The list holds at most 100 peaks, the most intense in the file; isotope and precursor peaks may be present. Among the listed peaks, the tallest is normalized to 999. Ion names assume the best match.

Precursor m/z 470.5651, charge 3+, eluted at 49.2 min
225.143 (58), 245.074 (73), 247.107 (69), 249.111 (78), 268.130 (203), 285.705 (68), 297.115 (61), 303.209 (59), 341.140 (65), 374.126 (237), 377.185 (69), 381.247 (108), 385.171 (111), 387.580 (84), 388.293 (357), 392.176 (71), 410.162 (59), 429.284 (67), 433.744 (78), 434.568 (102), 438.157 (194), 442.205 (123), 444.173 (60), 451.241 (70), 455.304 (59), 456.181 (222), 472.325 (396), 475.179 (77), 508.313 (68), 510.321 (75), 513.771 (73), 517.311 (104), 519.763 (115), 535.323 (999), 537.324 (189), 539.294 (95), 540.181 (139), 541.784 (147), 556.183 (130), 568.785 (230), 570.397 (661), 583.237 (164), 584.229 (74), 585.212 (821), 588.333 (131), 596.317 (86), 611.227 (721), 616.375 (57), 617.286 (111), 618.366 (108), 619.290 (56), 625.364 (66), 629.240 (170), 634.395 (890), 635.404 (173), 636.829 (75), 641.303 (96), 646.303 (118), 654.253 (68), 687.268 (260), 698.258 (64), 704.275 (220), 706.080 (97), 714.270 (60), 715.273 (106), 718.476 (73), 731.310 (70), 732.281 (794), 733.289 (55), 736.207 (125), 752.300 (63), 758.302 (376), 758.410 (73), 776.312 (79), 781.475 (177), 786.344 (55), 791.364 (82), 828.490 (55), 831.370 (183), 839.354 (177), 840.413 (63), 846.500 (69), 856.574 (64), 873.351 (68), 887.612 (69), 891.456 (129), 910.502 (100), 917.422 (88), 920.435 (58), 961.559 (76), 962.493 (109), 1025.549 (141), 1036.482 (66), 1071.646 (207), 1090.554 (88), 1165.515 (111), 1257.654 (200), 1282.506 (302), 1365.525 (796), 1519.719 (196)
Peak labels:
385.17  b(4)-H2O
388.29  y(3)
535.32  y(4)
568.79  y(9)^2+
570.40  y(5)-CH4SO
611.23  b(6)-H2O
629.24  b(6)
634.40  y(5)
635.40  y(5) iso1
646.30  y(11)-NH3^2+
758.30  b(7)-H2O
776.31  b(7)
781.48  y(6)
910.50  y(7)
Possible sequences:
1. TTAEN[Ammonia-loss]EFVM[Oxidation]LKK (60%)
Neutral mass: 1408.673 Da

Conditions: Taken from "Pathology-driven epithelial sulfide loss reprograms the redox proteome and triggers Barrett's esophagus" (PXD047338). Organism: Homo sapiens. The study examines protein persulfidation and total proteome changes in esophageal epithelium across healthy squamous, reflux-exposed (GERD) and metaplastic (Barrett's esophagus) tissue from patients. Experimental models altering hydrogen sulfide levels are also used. Experimental condition: material: esophageal biopsy. Peptides were generated by digestion with trypsin. Instrument | timsTOF Pro 2.